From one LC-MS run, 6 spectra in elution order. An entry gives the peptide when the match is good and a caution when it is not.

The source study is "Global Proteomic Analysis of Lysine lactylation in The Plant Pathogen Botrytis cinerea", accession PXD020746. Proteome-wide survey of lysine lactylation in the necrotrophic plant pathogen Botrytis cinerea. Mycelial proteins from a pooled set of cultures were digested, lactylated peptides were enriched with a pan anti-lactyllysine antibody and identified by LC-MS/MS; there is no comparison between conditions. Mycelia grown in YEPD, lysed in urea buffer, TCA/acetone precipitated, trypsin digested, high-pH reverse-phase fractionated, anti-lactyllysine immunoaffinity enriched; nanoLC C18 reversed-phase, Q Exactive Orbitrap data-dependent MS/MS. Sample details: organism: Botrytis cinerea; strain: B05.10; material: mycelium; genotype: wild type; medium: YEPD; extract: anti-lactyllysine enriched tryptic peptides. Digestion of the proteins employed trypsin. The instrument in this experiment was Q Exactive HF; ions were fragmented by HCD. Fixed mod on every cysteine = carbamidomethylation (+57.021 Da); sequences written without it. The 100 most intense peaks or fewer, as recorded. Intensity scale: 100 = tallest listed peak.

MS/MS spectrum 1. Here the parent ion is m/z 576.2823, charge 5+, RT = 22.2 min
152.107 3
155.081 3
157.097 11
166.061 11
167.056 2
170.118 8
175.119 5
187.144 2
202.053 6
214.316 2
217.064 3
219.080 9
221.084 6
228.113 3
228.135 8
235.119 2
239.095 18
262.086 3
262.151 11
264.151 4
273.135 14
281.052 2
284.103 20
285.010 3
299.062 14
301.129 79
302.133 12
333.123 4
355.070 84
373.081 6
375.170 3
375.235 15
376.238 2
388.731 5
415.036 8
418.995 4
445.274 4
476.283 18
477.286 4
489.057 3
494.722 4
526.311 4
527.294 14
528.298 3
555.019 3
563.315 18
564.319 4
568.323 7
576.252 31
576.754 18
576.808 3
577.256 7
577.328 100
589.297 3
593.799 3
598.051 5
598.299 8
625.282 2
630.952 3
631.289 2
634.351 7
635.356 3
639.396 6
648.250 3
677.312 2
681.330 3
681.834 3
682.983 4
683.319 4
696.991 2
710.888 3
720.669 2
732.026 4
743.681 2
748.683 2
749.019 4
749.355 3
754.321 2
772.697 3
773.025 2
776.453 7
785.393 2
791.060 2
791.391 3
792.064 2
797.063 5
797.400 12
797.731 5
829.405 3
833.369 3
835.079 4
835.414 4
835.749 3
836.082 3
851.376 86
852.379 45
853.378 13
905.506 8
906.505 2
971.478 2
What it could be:
1. GVAM[+15.9949]N[+0.9840]PVDHPHGGGNHQHIGK[+86.0368]ASTISR 20%
2. GVAM[+15.9949]NPVDHPHGGGN[+0.9840]HQHIGK[+86.0368]ASTISR 20%
Assigned peaks for the leading candidate: 563.315 [y_5] | 476.283 [y_4] | 375.235 [y_3] | 262.151 [y_2] | 157.097 [b_2] | 228.135 [b_3] | 905.506 [y_8] | 634.351 [y_6] | 175.119 [y_1] | 749.019 [b_21+++ isotope] | 835.414 [y_23+++ isotope] | 477.286 [y_4 isotope] | 564.319 [y_5 isotope] | 835.079 [y_23+++] | 749.355 [b_21+++ 2nd isotope] | 836.082 [y_23+++ 3rd isotope] | 635.356 [y_6 isotope] | 375.170 [b_4] | 710.888 [y_12++] | 835.749 [y_23+++ 2nd isotope] | 376.238 [y_3 isotope] | 906.505 [y_8 isotope] | 748.683 [b_21+++] | 677.312 [b_20+++]

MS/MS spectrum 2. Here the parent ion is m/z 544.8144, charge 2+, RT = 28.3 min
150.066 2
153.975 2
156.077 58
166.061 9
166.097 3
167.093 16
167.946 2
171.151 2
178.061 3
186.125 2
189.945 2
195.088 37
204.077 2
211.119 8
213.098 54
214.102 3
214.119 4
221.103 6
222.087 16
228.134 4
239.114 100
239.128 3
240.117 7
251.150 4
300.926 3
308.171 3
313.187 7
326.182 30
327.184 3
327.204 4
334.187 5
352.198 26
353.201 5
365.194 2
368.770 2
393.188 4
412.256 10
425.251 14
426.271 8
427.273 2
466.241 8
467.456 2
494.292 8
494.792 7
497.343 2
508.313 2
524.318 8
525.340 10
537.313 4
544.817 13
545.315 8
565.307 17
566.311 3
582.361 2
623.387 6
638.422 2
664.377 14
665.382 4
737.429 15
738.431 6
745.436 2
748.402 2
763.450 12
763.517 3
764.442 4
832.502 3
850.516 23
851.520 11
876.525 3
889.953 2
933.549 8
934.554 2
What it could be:
1. THINVVVIGH 99%
Assigned peaks: 239.114 [b_2] | 156.077 [y_1] | 213.098 [y_2] | 195.088 [y_2-H2O] | 326.182 [y_3] | 352.198 [b_3] | 850.516 [y_8] | 565.307 [b_5] | 737.429 [y_7] | 664.377 [b_6] | 425.251 [y_4] | 544.817 [prec++] | 763.450 [b_7] | 851.520 [y_8 isotope] | 412.256 [int NVVV] | 494.292 [y_9++] | 524.318 [y_5] | 211.119 [a_2] | 466.241 [b_4] | 933.549 [b_9] | 545.315 [prec++ isotope] | 426.271 [int INVV] | 494.792 [y_9++ isotope] | 240.117 [b_2 isotope] | 313.187 [int NVV] | 623.387 [y_6] | 738.431 [y_7 isotope] | 221.103 [b_2-H2O] | 353.201 [b_3 isotope] | 334.187 [b_3-H2O] | 665.382 [b_6 isotope] | 251.150 [int HI] | 327.204 [int INV] | 537.313 [a_5] | 228.134 [int IN] | 214.119 [int NV] | 308.171 [y_3-H2O] | 566.311 [b_5 isotope] | 214.102 [y_2 isotope] | 327.184 [y_3 isotope] | 876.525 [b_8] | 427.273 [int INVV isotope] | 934.554 [b_9 isotope] | 745.436 [b_7-H2O] | 186.125 [int NV-CO] | 365.194 [int HIN]

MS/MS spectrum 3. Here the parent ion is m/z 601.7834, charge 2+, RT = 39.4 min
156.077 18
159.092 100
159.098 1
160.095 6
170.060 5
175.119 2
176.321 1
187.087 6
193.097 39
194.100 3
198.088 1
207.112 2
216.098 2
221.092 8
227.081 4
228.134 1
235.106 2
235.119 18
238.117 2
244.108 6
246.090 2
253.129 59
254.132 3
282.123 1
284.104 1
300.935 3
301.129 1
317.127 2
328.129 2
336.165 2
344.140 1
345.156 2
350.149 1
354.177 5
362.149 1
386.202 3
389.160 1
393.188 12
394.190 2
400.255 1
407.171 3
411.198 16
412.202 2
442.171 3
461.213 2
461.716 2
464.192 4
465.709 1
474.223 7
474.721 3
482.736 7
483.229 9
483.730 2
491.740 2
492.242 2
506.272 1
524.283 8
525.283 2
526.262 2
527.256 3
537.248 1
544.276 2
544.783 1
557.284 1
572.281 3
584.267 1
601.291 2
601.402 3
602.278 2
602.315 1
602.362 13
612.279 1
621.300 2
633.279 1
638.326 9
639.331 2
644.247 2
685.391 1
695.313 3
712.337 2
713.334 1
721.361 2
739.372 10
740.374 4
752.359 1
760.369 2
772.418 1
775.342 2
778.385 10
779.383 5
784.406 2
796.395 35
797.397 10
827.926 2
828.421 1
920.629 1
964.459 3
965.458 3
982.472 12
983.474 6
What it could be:
1. GYWGTNLGTPH 99%
Assigned peaks: 159.092 [imm. W] | 253.129 [y_2] | 193.097 [a_2] | 796.395 [y_8] | 156.077 [y_1] | 235.119 [y_2-H2O] | 411.198 [y_4] | 982.472 [y_9] | 393.188 [y_4-H2O] | 778.385 [y_8-H2O] | 797.397 [y_8 isotope] | 739.372 [y_7] | 638.326 [y_6] | 483.229 [y_9-NH3++] | 221.092 [b_2] | 524.283 [y_5] | 482.736 [y_9-H2O++] | 983.474 [y_9 isotope] | 160.095 [imm. W isotope] | 244.108 [int WG] | 354.177 [y_3] | 779.383 [y_8-H2O isotope] | 740.374 [y_7 isotope] | 464.192 [b_4] | 964.459 [y_9-H2O] | 965.458 [y_9-H2O isotope] | 194.100 [a_2 isotope] | 407.171 [b_3] | 254.132 [y_2 isotope] | 386.202 [int GTNL] | 394.190 [y_4-H2O isotope] | 491.740 [y_9++] | 483.730 [y_9-NH3++ isotope] | 721.361 [y_7-H2O] | 412.202 [y_4 isotope] | 345.156 [int WGT] | 775.342 [b_7-NH3] | 621.300 [y_6-NH3] | 336.165 [y_3-H2O] | 216.098 [int TN] | 492.242 [y_9++ isotope] | 639.331 [y_6 isotope] | 525.283 [y_5 isotope] | 350.149 [int YW] | 506.272 [y_5-H2O] | 389.160 [b_3-H2O] | 198.088 [int TN-H2O] | 228.134 [int NL]

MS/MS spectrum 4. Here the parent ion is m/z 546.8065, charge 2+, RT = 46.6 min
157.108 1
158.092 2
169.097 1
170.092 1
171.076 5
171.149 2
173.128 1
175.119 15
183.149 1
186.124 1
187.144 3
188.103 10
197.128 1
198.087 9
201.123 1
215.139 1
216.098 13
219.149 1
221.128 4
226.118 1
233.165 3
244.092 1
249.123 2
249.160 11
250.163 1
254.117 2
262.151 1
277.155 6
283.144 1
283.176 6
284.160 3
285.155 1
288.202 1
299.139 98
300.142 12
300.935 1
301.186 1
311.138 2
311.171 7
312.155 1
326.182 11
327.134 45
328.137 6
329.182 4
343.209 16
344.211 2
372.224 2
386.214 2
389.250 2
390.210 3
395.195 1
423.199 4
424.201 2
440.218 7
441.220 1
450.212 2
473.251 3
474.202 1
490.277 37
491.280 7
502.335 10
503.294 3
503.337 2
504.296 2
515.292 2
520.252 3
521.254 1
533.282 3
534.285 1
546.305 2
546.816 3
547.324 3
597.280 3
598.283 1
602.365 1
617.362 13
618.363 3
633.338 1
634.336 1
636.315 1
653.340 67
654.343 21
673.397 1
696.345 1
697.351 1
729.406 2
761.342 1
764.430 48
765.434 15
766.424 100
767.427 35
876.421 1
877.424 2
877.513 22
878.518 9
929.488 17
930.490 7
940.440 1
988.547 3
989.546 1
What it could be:
1. NTIFDIK[+86.0368]R 90%
Assigned peaks: 764.430 [y_5] | 877.513 [y_6] | 765.434 [y_5 isotope] | 175.119 [y_1] | 617.362 [y_4] | 216.098 [b_2] | 188.103 [a_2] | 502.335 [y_3] | 878.518 [y_6 isotope] | 198.087 [b_2-H2O] | 311.171 [b_3-H2O] | 329.182 [b_3] | 618.363 [y_4 isotope] | 389.250 [y_2] | 503.337 [y_3 isotope] | 372.224 [y_2-NH3] | 158.092 [y_1-NH3] | 312.155 [b_3-NH3] | 157.108 [y_1-H2O] | 301.186 [a_3]

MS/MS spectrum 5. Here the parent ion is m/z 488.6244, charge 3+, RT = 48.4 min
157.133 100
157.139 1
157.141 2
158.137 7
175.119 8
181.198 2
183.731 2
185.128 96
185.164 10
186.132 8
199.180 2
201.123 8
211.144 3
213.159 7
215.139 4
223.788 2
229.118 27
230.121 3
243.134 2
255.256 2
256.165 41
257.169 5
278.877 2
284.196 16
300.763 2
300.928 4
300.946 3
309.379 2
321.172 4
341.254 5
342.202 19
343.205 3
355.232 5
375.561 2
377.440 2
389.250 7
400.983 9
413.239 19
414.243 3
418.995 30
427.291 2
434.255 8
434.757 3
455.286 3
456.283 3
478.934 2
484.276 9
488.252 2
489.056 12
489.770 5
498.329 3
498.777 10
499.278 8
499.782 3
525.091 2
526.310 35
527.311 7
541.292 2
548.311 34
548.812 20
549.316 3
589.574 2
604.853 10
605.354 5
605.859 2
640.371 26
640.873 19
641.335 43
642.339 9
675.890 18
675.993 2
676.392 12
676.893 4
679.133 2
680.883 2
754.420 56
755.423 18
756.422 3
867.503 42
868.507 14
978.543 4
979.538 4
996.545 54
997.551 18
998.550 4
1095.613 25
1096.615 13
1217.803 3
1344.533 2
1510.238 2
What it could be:
1. LAAIVEIIDHK[+86.0368]R 90%
Assigned peaks: 157.133 [a_2] | 185.128 [b_2] | 754.420 [y_5] | 996.545 [y_7] | 641.335 [y_4] | 867.503 [y_6] | 256.165 [b_3] | 526.310 [y_3] | 548.311 [y_8++] | 229.118 [int VE] | 640.371 [y_10++] | 1095.613 [y_8] | 548.812 [y_8++ isotope] | 640.873 [y_10++ isotope] | 413.239 [int AIVE] | 342.202 [int IVE] | 997.551 [y_7 isotope] | 675.890 [y_11++] | 755.423 [y_5 isotope] | 284.196 [int AIV] | 868.507 [y_6 isotope] | 1096.615 [y_8 isotope] | 676.392 [y_11++ isotope] | 498.777 [y_7++] | 604.853 [y_9++] | 185.164 [int IV-CO] | 642.339 [y_4 isotope] | 175.119 [y_1] | 434.255 [y_6++] | 499.278 [y_7++ isotope] | 201.123 [int VE-CO] | 186.132 [b_2 isotope] | 213.159 [int IV] | 527.311 [y_3 isotope] | 389.250 [y_2] | 158.137 [a_2 isotope] | 355.232 [int AAIV] | 605.354 [y_9++ isotope] | 257.169 [b_3 isotope] | 676.893 [y_11++ 2nd isotope] | 998.550 [y_7 2nd isotope] | 321.172 [y_4++] | 978.543 [y_7-H2O] | 215.139 [int EI-CO] | 979.538 [y_7-H2O isotope] | 230.121 [int VE isotope] | 434.757 [y_6++ isotope] | 414.243 [int AIVE isotope] | 455.286 [int IVEI] | 499.782 [y_7++ 2nd isotope] | 343.205 [int IVE isotope] | 549.316 [y_8++ 2nd isotope] | 756.422 [y_5 2nd isotope] | 605.859 [y_9++ 2nd isotope] | 243.134 [int EI]

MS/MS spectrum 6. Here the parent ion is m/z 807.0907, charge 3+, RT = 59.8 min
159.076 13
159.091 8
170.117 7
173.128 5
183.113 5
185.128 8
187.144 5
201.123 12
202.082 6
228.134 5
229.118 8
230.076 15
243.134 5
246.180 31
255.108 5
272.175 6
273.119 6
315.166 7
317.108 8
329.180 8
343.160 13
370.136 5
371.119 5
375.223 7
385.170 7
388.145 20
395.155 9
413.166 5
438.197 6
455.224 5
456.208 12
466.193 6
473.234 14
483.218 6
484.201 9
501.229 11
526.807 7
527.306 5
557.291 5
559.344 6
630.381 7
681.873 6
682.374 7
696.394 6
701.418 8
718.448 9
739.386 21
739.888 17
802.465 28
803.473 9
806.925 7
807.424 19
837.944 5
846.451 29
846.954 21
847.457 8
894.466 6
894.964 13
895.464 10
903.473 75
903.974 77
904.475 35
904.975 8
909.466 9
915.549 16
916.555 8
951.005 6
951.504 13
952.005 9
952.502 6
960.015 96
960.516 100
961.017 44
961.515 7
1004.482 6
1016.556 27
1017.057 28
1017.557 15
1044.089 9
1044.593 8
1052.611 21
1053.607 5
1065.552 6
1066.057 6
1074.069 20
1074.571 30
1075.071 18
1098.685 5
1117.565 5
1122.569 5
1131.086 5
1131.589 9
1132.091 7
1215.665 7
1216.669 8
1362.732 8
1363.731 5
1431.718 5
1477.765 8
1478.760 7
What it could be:
1. ASNDLLNK[+86.0368]DFYHLTAAALEVK 90%
Assigned peaks: 960.516 [y_16++ isotope] | 960.015 [y_16++] | 903.974 [y_15++ isotope] | 903.473 [y_15++] | 961.017 [y_16++ 2nd isotope] | 904.475 [y_15++ 2nd isotope] | 246.180 [y_2] | 1074.571 [y_18++ isotope] | 846.451 [y_14++] | 802.465 [y_8] | 1017.057 [y_17++ isotope] | 1016.556 [y_17++] | 846.954 [y_14++ isotope] | 1052.611 [y_10] | 739.386 [y_13++] | 388.145 [b_4] | 1074.069 [y_18++] | 1075.071 [y_18++ 2nd isotope] | 739.888 [y_13++ isotope] | 915.549 [y_9] | 1017.557 [y_17++ 2nd isotope] | 230.076 [int ND] | 473.234 [a_5] | 894.964 [y_15-NH3++] | 159.076 [b_2] | 343.160 [int NDL] | 951.504 [y_16-NH3++] | 201.123 [int DL-CO] | 501.229 [b_5] | 895.464 [y_15-NH3++ isotope] | 1131.589 [y_19++ isotope] | 952.005 [y_16-NH3++ isotope] | 484.201 [b_5-NH3] | 803.473 [y_8 isotope] | 847.457 [y_14++ 2nd isotope] | 916.555 [y_9 isotope] | 317.108 [int SND] | 1362.732 [y_12] | 701.418 [y_7] | 904.975 [y_15++ 3rd isotope] | 1477.765 [y_13] | 1216.669 [y_11 isotope] | 185.128 [int AL] | 229.118 [int DL] | 329.180 [int NK[+86.0368]] | 961.515 [y_16++ 3rd isotope] | 1215.665 [y_11] | 1132.091 [y_19++ 2nd isotope] | 375.223 [y_3] | 1478.760 [y_13 isotope] | 682.374 [y_12++ isotope] | 630.381 [y_6] | 526.807 [y_10++] | 315.166 [int TAAA] | 681.873 [y_12++] | 952.502 [y_16-NH3++ 2nd isotope] | 559.344 [y_5] | 273.119 [b_3] | 1065.552 [y_18-NH3++] | 483.218 [b_5-H2O] | 1066.057 [y_18-NH3++ isotope] | 951.005 [y_16-H2O++] | 894.466 [y_15-H2O++] | 202.082 [int SN] | 1363.731 [y_12 isotope] | 371.119 [b_4-NH3] | 370.136 [b_4-H2O] | 557.291 [int LNK[+86.0368]D] | 255.108 [b_3-H2O] | 1053.607 [y_10 isotope] | 243.134 [int LE] | 1131.086 [y_19++] | 1122.569 [y_19-NH3++] | 228.134 [int LN] | 527.306 [y_10++ isotope]